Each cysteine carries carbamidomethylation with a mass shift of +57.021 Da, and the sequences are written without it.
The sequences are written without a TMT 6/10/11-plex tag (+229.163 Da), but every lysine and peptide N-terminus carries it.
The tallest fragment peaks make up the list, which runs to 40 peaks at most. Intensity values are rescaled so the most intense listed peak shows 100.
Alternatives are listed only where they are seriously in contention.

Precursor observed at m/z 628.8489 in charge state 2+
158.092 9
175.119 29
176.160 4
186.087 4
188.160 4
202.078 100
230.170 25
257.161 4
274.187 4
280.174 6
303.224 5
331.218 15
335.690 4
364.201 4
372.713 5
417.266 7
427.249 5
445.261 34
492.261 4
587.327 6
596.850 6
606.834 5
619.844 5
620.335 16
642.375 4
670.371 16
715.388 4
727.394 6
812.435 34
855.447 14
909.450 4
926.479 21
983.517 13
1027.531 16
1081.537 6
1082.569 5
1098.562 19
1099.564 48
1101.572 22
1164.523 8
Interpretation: TNPQGQQVR - confident
Share of listed intensity explained: 52%
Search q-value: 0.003
Measured neutral mass: 1255.683 Da
Peptide ends: one end was not made by the enzyme
Peak annotations:
158.092 9 y(1)-NH3
175.119 29 y(1)
176.160 4 unknown
186.087 4 internal QG
188.160 4 unknown
202.078 100 unknown
230.170 25 intact tag
257.161 4 y(2)-NH3
274.187 4 y(2)
280.174 6 unknown
303.224 5 a(1)
331.218 15 b(1)
335.690 4 unknown
364.201 4 unknown
372.713 5 unknown
417.266 7 a(2)
427.249 5 b(2)-H2O
445.261 34 b(2)
492.261 4 unknown
587.327 6 y(5)
596.850 6 unknown
606.834 5 unknown
619.844 5 parent-H2O++
620.335 16 parent-NH3++
642.375 4 a(4)
670.371 16 b(4)
715.388 4 y(6)
727.394 6 b(5)
812.435 34 y(7)
855.447 14 b(6)
909.450 4 y(8)-NH3
926.479 21 y(8)
983.517 13 b(7)
1027.531 16 unknown
1081.537 6 unknown
1082.569 5 b(8)
1098.562 19 unknown
1099.564 48 unknown
1101.572 22 unknown
1164.523 8 unknown

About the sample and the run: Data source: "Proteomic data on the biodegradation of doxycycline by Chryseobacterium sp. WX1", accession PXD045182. The sample was prepared from Chryseobacterium sp. P567. Conditions of this sample: strain: WX1; material: cells; time: 24 h; medium: doxycycline degradation medium. The enzyme used for digestion was trypsin. Peptides were fragmented with HCD and the spectra were recorded on Orbitrap Exploris 480.